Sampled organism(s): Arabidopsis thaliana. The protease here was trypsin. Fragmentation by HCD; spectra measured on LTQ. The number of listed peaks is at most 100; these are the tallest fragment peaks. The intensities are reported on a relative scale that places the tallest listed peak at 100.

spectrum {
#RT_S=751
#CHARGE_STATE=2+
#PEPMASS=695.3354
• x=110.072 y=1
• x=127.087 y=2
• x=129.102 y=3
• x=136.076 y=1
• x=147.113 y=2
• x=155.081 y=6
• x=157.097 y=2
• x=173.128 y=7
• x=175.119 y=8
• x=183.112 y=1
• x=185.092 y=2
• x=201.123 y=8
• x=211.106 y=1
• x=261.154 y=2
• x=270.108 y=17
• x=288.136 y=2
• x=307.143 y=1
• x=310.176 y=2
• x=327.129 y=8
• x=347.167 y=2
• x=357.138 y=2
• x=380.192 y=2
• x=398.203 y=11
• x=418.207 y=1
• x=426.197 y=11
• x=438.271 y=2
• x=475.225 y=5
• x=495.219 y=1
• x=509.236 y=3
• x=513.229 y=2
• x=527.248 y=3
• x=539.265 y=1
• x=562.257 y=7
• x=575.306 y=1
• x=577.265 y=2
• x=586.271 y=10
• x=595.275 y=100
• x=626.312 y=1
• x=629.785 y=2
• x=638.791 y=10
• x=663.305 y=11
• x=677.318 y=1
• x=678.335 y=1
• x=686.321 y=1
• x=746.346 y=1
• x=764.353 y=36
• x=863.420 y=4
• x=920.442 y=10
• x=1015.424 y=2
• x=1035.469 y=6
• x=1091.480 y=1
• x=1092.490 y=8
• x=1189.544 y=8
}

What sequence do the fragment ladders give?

The precursor m/z of 695.3354 at charge 2+ translates to a neutral mass of 1388.656 Da.

From a start of water plus a proton (19.018), the y ions read from the C-terminal end:
y1 175.119: +156.101 = R
y3 347.167: +172.048 = a mass that would fit D + G
y4 418.207: +71.040 = A
y5 475.225: +57.018 = G
y6 562.257: +87.032 = S
y7 663.305: +101.048 = T
y8 764.353: +101.048 = T
y9 863.420: +99.067 = V
y10 920.442: +57.022 = G
y11 1035.469: +115.027 = D
y12 1092.490: +57.021 = G
y13 1189.544: +97.054 = P
The whole peptide (MH+) lies 200.12 above the last y ion, matching a mass that would fit L/I + S, or T + V

b fragments, read from the N-terminus, starting with one proton (1.007):
b2 201.123: +200.116 = a mass that would fit L/I + S, or T + V
b(n) 527.248: +326.125 = a gap consistent with Y + Y
b(n) 626.312: +99.064 = V

Result: [gap 200.116]PGDGVTTSGA[gap 172.048]R, incomplete where a mass is shown.

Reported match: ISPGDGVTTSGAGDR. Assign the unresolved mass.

Gap 200.116 -> IS (200.116)
Gap 172.048 -> GD (172.048)
The peptide's calculated mass is 1388.653 Da.

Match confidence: secure, 99%
Peak annotations: y1 at 175.119; y3 at 347.167; y4 at 418.207; y5 at 475.225; y6 at 562.257; y7 at 663.305; y8 at 764.353; y9 at 863.420; y10 at 920.442; y11 at 1035.469; y12 at 1092.490; y13 at 1189.544; y13 2+ at 595.275; y14 2+ at 638.791; b2 at 201.123; b6 at 527.248; b7 at 626.312; y8-H2O at 746.346; y13-H2O 2+ at 586.271; y14-H2O 2+ at 629.785; b2-H2O at 183.112; b6-H2O at 509.236; a2 at 173.128; precursor-H2O 2+ at 686.321; internal PG-CO at 127.087; internal GV-CO at 129.102; internal PG at 155.081; internal GV at 157.097; internal SP at 185.092; internal PGD at 270.108; internal PGDG at 327.129; internal SPGD at 357.138; internal PGDGV at 426.197